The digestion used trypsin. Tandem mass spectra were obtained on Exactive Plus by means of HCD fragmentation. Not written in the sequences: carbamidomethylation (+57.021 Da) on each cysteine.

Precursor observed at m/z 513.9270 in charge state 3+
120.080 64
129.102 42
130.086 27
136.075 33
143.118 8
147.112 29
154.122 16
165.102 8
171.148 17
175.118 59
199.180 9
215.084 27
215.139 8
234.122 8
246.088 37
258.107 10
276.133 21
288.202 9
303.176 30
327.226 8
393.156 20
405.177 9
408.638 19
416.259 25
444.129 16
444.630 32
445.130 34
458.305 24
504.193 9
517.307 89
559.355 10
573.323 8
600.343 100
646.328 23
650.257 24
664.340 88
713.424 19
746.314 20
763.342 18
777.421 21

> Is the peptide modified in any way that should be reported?
Yes. Present: oxidation on M8.

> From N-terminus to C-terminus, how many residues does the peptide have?
12 residues long.

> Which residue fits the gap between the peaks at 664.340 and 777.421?
Subtraction gives 113.081, which matches the residue mass of leucine or isoleucine (L/I) (113.084).

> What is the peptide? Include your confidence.
1. MNFQELIM[+15.9949]TLQR (0.99)

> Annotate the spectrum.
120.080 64 immonium F
129.102 42 ?
130.086 27 ?
136.075 33 ?
143.118 8 ?
147.112 29 ?
154.122 16 ?
165.102 8 ?
171.148 17 ?
175.118 59 y1
199.180 9 ?
215.084 27 ?
215.139 8 int. TL
234.122 8 ?
246.088 37 b2
258.107 10 int. QE
276.133 21 int. FQ
288.202 9 ?
303.176 30 y2
327.226 8 ?
393.156 20 b3
405.177 9 int. FQE
408.638 19 ?
416.259 25 y3
444.129 16 ?
444.630 32 ?
445.130 34 ?
458.305 24 ?
504.193 9 b4-NH3
517.307 89 y4
559.355 10 ?
573.323 8 ?
600.343 100 y5-CH4SO
646.328 23 y5-H2O
650.257 24 b5
664.340 88 y5
713.424 19 y6-CH4SO
746.314 20 b6-NH3
763.342 18 b6
777.421 21 y6

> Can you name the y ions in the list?
y1, y2, y3, y4, y5 and y6.

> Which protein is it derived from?
Glycine--tRNA ligase alpha subunit (glyQ, Q2RKV6), residues 1 to 12; number of other genes with the same peptide: 1.

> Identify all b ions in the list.
b2, b3, b5 and b6.

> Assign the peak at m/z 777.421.
The ion observed at m/z 777.421 is y6. It represents the last 6 residues (IMTLQR), charge 1+.